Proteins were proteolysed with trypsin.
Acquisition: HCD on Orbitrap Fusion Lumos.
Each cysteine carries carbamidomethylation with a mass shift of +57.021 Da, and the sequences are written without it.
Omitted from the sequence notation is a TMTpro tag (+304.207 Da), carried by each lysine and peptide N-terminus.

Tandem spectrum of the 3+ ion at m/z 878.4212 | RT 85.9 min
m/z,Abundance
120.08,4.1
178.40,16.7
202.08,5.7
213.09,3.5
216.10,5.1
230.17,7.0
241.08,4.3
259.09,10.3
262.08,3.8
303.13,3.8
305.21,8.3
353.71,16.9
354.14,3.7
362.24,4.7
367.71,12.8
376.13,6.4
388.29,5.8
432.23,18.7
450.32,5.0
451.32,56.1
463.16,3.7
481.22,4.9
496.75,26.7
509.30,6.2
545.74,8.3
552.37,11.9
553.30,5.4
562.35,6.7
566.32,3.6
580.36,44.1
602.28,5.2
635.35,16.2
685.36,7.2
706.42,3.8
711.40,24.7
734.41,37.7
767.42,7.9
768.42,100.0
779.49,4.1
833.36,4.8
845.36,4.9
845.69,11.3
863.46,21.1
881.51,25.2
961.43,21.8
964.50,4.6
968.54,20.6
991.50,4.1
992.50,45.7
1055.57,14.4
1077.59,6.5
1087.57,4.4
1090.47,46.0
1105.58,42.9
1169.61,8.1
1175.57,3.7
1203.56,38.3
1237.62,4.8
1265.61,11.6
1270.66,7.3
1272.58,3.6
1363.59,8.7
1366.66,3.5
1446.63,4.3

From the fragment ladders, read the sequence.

For precursor m/z 878.4212 and charge 3+: neutral mass 2632.242 Da.

y fragments, read from the C-terminus, starting with one water and one proton (19.018):
y1 451.32: +432.30 = K(+304.21)
y2 580.36: +129.04 = E
y3 711.40: +131.04 = M
y4 768.42: +57.02 = G
y5 881.51: +113.09 = L/I
y6 968.54: +87.03 = S
y7 1055.57: +87.03 = S
y8 1169.61: +114.04 = N
y9 1270.66: +101.05 = T
Interval from the last y ion to the full peptide (MH+): 1362.59 = a gap (residues unknown)

b ions in order from the N-terminus, measured from a proton (1.007):
b1 362.24: +361.23 = G with the terminal +304.21
b2 509.30: +147.06 = F
b3 566.32: +57.02 = G
b 961.43: +395.11 = a gap (residues unknown)
b 1090.47: +129.04 = E
b 1203.56: +113.09 = L/I
b 1363.59: +160.03 = C(+57.02)

That gives GFG[gap 395.11]ELCTNSSLGMEK; these steps do not settle the rest. I and L are not distinguished.

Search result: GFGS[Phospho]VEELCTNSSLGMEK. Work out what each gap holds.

The gap of 395.11 is S[Phospho]VE, calculated 395.109.
The peptide's calculated mass is 2632.241 Da.

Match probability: 99%
What each peak is:
* 768.42 = y4
* 451.32 = y1
* 1090.47 = b7
* 992.50 = b7-H3PO4
* 580.36 = y2
* 1105.58 = b8-H3PO4
* 1203.56 = b8
* 734.41 = b5-H3PO4
* 881.51 = y5
* 711.40 = y3
* 961.43 = b6
* 863.46 = b6-H3PO4
* 968.54 = y6
* 635.35 = b4-H3PO4
* 1055.57 = y7
* 1265.61 = b9-H3PO4
* 259.09 = int(EE)
* 1363.59 = b9
* 305.21 = intact tag
* 1169.61 = y8
* 1270.66 = y9
* 562.35 = y2-H2O
* 376.13 = int(CTN)
* 509.30 = b2
* 202.08 = int(NS)
* 216.10 = int(TN)
* 362.24 = b1
* 1446.63 = b10-H2O
* 241.08 = int(EE-H2O)
* 120.08 = imm. F
* 303.13 = int(TNS)
* 262.08 = int(CT)
* 463.16 = int(CTNS)
* 1175.57 = a8
* 566.32 = b3
* 1366.66 = b10-H3PO4